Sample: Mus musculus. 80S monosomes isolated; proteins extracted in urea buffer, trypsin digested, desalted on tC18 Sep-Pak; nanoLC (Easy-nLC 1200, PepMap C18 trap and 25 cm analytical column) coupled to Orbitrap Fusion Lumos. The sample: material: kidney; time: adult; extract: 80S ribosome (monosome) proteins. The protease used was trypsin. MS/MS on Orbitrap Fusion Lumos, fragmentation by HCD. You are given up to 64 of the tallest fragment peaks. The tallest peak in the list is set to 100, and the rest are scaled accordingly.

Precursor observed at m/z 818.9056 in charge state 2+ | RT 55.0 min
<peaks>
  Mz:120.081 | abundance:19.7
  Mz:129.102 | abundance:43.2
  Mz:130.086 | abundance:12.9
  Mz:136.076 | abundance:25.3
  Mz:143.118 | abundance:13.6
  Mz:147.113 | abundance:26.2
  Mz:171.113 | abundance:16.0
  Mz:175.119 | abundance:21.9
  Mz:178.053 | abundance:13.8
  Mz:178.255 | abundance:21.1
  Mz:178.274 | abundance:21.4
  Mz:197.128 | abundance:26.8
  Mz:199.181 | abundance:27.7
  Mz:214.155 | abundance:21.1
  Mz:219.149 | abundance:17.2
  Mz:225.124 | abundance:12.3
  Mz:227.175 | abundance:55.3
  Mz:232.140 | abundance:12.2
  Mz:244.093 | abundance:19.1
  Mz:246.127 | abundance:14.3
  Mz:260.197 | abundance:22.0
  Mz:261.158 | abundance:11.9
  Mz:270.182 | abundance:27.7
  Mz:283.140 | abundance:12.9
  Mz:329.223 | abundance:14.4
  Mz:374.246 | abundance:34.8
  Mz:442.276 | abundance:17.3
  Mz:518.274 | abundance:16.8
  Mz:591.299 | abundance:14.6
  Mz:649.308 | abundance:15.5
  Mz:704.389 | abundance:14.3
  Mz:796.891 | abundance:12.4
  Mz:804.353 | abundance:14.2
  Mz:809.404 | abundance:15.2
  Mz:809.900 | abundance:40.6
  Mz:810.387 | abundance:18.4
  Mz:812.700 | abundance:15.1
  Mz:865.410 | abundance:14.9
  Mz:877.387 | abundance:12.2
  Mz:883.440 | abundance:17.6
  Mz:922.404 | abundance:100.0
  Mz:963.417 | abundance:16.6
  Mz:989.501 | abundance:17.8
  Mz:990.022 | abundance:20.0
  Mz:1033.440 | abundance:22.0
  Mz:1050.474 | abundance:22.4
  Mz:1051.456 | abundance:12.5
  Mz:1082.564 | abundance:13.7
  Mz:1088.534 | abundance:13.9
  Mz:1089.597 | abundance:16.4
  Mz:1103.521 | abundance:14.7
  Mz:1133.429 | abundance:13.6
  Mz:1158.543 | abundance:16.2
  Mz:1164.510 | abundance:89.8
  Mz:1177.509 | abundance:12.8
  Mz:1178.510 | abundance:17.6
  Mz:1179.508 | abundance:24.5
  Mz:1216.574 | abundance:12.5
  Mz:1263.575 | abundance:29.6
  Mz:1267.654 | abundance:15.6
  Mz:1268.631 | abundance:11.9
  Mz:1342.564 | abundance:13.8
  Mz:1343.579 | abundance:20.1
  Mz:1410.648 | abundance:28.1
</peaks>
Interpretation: ILFVNQGSEMASQGR (confidence 0.99)
Chemical formula: C69H113N21O23S; Precursor error: -4.4 ppm; Explained intensity: 40%; Bonds covered: 9 of 14; Source protein: Ufm1-specific protease 2 (Ufsp2, Q99K23); Residues: 362-376; Organism: Mus musculus
Peak annotations: 120.08 imm. F; 175.12 y1; 199.18 a2; 227.18 b2; 232.14 y2; 261.16 int. LF; 374.25 b3; 518.27 y5; 649.31 y6; 809.90 p-H2O 2+; 922.40 y9; 1033.44 y10-NH3; 1050.47 y10; 1164.51 y11; 1263.58 y12; 1410.65 y13